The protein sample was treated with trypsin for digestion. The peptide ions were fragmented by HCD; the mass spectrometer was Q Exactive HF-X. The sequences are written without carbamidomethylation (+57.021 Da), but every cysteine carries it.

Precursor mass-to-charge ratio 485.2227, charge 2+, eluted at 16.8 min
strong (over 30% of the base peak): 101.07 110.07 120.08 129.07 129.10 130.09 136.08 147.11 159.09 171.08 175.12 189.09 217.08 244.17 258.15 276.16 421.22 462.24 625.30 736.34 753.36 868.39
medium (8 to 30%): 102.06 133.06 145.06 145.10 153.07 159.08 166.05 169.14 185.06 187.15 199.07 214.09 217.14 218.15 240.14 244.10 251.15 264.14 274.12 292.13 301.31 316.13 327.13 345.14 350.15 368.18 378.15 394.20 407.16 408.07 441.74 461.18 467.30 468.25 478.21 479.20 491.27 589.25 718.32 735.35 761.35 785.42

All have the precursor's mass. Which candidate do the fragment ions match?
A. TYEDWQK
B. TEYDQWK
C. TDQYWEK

C, sequence TDQYWEK. A count of matched b and y ions gives 2 for A, 2 for B and 8 for C.

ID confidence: confident, 99%
Peak labels: y1+ 147.11 | a2+ 189.09 | y1-H2O+ 129.10 | immonium Q 101.07 | y3+ 462.24 | b2+ 217.08 | y1-NH3+ 130.09 | y2+ 276.16 | y5-NH3+ 736.34 | y2-H2O+ 258.15 | y4+ 625.30 | immonium W 159.09 | y5+ 753.36 | y6+ 868.39 | immonium Y 136.08 | b3+ 345.14 | y5-H2O+ 735.35 | int(WE) 316.13 | int(DQ) 244.10 | int(YW) 350.15 | b2-H2O+ 199.07 | y5-H2O++ 368.18 | immonium E 102.06 | int(QYW) 478.21 | int(QY-CO) 264.14 | int(QY) 292.13 | b3-H2O+ 327.13